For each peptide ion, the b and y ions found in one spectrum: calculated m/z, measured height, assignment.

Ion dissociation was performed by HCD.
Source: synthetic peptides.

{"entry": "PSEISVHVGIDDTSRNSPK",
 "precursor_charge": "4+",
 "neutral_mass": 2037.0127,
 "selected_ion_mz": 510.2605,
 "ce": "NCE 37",
 "m_z": [147.11,185.09,244.17,314.13,344.69,375.69,395.21,427.22,452.73,453.74,475.91,508.93,514.25,537.94,566.78,567.79,569.95,575.64,595.29,601.34,613.32,625.31,644.83,647.66,688.37,713.36,750.38,762.89,789.42,797.40,806.41,862.95,904.45,906.47,1019.48,1132.56,1189.58,1288.65],
 "i": [44,37,68,37,9,46,65,19,25,13,33,8,20,12,15,7,8,13,100,8,16,7,73,10,20,84,8,11,33,9,47,21,25,8,39,7,61,26],
 "assignment": ["y1+","b2+","y2+","b3+","y6++","b7++","y7++","b4+","y8++","b9++","y13+++","y14+++","b5+","y15+++","y10++","b11++","b16+++","y16+++","y11++","y5+","b6+","b12++","y12++","y18+++","y6+","y13++","b7+","y14++","y7+","b15++","y15++","y16++","y8+","b9+","y9+","y10+","y11+","y12+"]}

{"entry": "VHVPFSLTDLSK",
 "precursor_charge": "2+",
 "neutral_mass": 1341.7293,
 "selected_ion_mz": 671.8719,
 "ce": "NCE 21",
 "m_z": [147.11,234.14,237.13,336.20,347.23,462.26,498.76,504.27,553.81,555.30,563.30,580.32,598.82,622.34,667.36,676.39,763.42,780.44,881.49,910.49,996.51,1007.54,1106.61,1109.60,1196.63],
 "i": [1,1,51,100,2,1,1,1,3,1,1,1,1,9,1,1,1,1,1,1,1,68,20,1,1],
 "assignment": ["y1+","y2+","b2+","b3+","y3+","y4+","b9++","y9++","y10++","b10++","y5+","b5+","b11++","y11++","b6+","y6+","y7+","b7+","b8+","y8+","b9+","y9+","y10+","b10+","b11+"]}

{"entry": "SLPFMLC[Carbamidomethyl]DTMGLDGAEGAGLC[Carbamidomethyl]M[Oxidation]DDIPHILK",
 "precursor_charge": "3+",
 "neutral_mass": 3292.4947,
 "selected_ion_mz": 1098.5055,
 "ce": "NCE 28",
 "m_z": [147.11,201.12,260.20,298.18,373.28,445.24,576.29,607.39,629.30,714.35,720.48,778.38,835.50,842.91,906.93,950.53,1049.50,1115.02,1165.54,1223.06,1257.60,1303.07,1359.62,1370.68,1427.70,1498.74,1547.20,1555.76],
 "i": [14,18,25,13,13,22,17,100,11,30,22,16,11,10,9,14,26,10,22,11,22,38,31,11,20,13,13,25],
 "assignment": ["y1+","b2+","y2+","b3+","y3+","b4+","b5+","y5+","y10++","y12++","y6+","y14++","y7+","y15++","y17++","y8+","y20++","y21++","y22++","y23++","y10+","y24++","y25++","y11+","y12+","y13+","y28++","y14+"]}

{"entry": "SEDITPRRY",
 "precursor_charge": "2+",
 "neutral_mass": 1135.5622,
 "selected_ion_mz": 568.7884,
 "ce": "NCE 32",
 "m_z": [182.08,217.08,296.17,332.11,338.18,346.70,403.24,445.19,460.75,478.25,494.28,525.27,546.24,591.34,692.38,799.39,805.47,920.49],
 "i": [1,27,7,51,9,8,100,5,46,15,1,3,5,6,3,4,1,3],
 "assignment": ["y1+","b2+","y4++","b3+","y2+","y5++","y6++","b4+","y7++","b8++","y3+","y8++","b5+","y4+","y5+","b7+","y6+","y7+"]}

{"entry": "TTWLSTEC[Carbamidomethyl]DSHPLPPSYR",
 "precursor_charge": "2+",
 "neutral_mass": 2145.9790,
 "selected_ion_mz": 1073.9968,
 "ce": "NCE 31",
 "m_z": [175.12,203.10,338.18,389.18,425.21,502.27,522.27,589.30,619.32,664.81,729.33,732.40,779.85,823.37,829.46,879.91,966.52,972.95,1023.47,1053.55,1094.45,1168.57,1318.54,1328.61,1415.59,1457.65,1528.67,1558.70,1645.73,1758.81],
 "i": [6,3,2,12,2,5,12,2,100,2,1,5,3,8,67,5,9,6,1,18,2,4,10,11,3,8,14,8,20,5],
 "assignment": ["y1+","b2+","y2+","b3+","y3+","b4+","y4+","b5+","y5+","y11++","y12++","y6+","y13++","y14++","y7+","y15++","y8+","y16++","y17++","y9+","b9+","y10+","b11+","y11+","b12+","y12+","b13+","y13+","y14+","y15+"]}

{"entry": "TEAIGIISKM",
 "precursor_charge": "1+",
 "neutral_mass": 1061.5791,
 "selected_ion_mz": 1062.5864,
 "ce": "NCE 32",
 "m_z": [231.10,278.15,302.13,365.19,415.22,472.24,478.27,585.32,591.35,648.37,698.41,761.46,832.50,913.54],
 "i": [31,26,83,37,22,100,51,76,11,42,17,11,17,6],
 "assignment": ["b2+","y2+","b3+","y3+","b4+","b5+","y4+","b6+","y5+","y6+","b7+","y7+","y8+","b9+"]}

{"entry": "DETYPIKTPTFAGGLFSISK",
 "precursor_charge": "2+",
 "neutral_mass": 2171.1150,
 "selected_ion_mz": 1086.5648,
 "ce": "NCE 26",
 "m_z": [147.11,234.14,245.08,346.12,347.23,434.26,509.19,581.33,606.24,711.35,719.32,727.41,739.86,751.43,796.40,808.46,832.47,847.42,869.94,879.49,913.45,914.01,948.47,964.53,1013.51,1026.56,1029.05,1146.57,1224.66,1293.64,1325.71,1364.67,1453.80,1566.89,1591.80,1663.94],
 "i": [2,17,2,20,7,14,8,9,8,1,8,8,11,2,8,10,100,4,5,6,8,22,36,29,6,2,30,1,55,2,38,4,13,2,5,14],
 "assignment": ["y1+","y2+","b2+","b3+","y3+","y4+","b4+","y5+","b5+","b13++","b6+","y14++","b14++","y7+","b15++","y8+","y16++","b7+","b16++","y9+","b17++","y17++","b8+","y18++","b19++","y10+","y19++","b10+","y12+","b11+","y13+","b12+","y14+","y15+","b15+","y16+"]}

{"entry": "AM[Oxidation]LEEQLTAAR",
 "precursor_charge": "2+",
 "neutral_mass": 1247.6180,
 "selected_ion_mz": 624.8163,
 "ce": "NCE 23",
 "m_z": [175.12,219.08,246.16,317.19,332.16,394.72,418.24,461.21,515.78,531.32,589.30,590.25,659.38,718.31,788.43,831.39,917.47,932.44,1003.48,1030.55,1074.51],
 "i": [8,55,13,20,27,1,28,19,11,19,13,9,23,10,46,12,54,7,3,100,3],
 "assignment": ["y1+","b2+","y2+","y3+","b3+","y7++","y4+","b4+","y9++","y5+","y10++","b5+","y6+","b6+","y7+","b7+","y8+","b8+","b9+","y9+","b10+"]}

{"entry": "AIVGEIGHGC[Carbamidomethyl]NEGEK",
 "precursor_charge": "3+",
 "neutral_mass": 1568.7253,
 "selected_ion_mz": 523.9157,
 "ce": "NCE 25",
 "m_z": [147.11,185.13,284.20,333.18,341.22,462.22,465.69,470.26,494.20,550.74,576.26,615.26,643.78,693.31,736.29,749.85,793.31,930.37,987.39,1100.48],
 "i": [1,14,2,1,1,1,1,1,2,4,1,3,41,100,1,1,2,1,2,1],
 "assignment": ["y1+","b2+","b3+","y3+","b4+","y4+","y8++","b5+","y9++","y10++","y5+","y11++","y12++","y13++","y6+","y14++","y7+","y8+","y9+","y10+"]}

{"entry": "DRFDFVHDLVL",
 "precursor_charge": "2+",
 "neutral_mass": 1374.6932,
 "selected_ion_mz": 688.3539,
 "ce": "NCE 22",
 "m_z": [132.10,231.17,272.14,344.25,459.22,459.28,516.73,534.23,573.27,596.34,622.81,630.84,681.30,695.41,780.37,842.48,917.43,1032.45,1145.54],
 "i": [1,2,1,1,3,1,24,2,66,4,100,4,1,1,5,1,4,2,1],
 "assignment": ["y1+","y2+","b2+","y3+","b7++","y4+","b8++","b4+","b9++","y5+","b10++","y10++","b5+","y6+","b6+","y7+","b7+","b8+","b9+"]}

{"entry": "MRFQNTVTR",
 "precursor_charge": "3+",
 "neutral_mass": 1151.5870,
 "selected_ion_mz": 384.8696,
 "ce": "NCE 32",
 "m_z": [175.12,276.17,282.14,288.15,375.24,435.22,476.28,511.28,563.28,590.33,677.32,778.37],
 "i": [87,100,2,30,71,15,28,9,33,15,26,3],
 "assignment": ["y1+","y2+","b4++","b2+","y3+","b3+","y4+","y8++","b4+","y5+","b5+","b6+"]}

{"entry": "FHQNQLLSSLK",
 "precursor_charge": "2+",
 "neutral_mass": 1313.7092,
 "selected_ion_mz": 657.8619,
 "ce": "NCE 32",
 "m_z": [147.11,260.20,285.13,328.15,347.23,384.69,413.19,434.26,441.24,484.75,515.80,527.24,547.34,584.33,655.29,660.43,768.38,788.49,881.46,902.53,968.49,1030.59,1055.53,1167.65,1168.61],
 "i": [21,8,100,1,10,3,18,22,2,1,1,3,12,63,8,9,10,5,7,27,2,49,3,2,2],
 "assignment": ["y1+","y2+","b2+","b5++","y3+","b6++","b3+","y4+","b7++","b8++","y9++","b4+","y5+","y10++","b5+","y6+","b6+","y7+","b7+","y8+","b8+","y9+","b9+","y10+","b10+"]}

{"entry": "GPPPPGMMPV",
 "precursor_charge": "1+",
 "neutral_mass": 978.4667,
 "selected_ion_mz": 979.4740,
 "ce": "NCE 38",
 "m_z": [155.08,215.14,252.13,346.18,349.19,446.24,503.26,631.29,634.30,728.35,765.34,825.40],
 "i": [100,18,48,3,27,4,4,9,3,50,5,14],
 "assignment": ["b2+","y2+","b3+","y3+","b4+","b5+","b6+","y6+","b7+","y7+","b8+","y8+"]}

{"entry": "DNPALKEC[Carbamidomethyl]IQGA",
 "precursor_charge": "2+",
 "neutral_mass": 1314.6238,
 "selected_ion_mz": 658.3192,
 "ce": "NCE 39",
 "m_z": [147.08,230.08,275.14,327.13,398.17,511.25,768.39,805.39,918.47,928.42,989.51,1086.56],
 "i": [42,100,18,38,52,14,12,14,9,11,4,5],
 "assignment": ["y2+","b2+","y3+","b3+","b4+","b5+","b7+","y7+","y8+","b8+","y9+","y10+"]}